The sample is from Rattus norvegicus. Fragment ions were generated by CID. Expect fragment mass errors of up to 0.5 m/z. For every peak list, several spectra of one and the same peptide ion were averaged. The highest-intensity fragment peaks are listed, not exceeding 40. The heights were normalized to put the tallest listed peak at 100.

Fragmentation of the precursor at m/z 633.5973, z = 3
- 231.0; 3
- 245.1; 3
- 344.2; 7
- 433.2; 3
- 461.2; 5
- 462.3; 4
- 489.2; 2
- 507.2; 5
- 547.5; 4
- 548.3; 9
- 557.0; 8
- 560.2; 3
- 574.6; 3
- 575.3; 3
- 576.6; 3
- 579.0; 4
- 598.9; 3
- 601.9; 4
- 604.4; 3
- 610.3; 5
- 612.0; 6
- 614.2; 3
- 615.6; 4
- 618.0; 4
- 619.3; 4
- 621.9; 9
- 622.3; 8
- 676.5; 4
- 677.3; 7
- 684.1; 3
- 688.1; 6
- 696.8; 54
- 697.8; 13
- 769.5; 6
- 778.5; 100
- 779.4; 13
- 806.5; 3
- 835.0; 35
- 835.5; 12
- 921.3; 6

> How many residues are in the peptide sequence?
It contains 15 residues.

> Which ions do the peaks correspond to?
y3 +EER 433.2
y4 +D 548.3
y5 +E 677.3
y7 +DE 921.3
y7^2+ 461.2
y11^2+ 696.8
y12^2+ +Y 778.5
y13^2+ +L 835.0
b2 +DD 231.0
b3 +L 344.2
b4 +Y 507.2
b5 +D 622.3
b9^2+ 547.5
b10^2+ +E 612.0
b11^2+ +E 676.5
b4-18 489.2

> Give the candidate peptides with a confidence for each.
DDLYDEKVDEEDEER [firm, 99%]

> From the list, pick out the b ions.
b2, b3, b4, b5, b9, b10 and b11.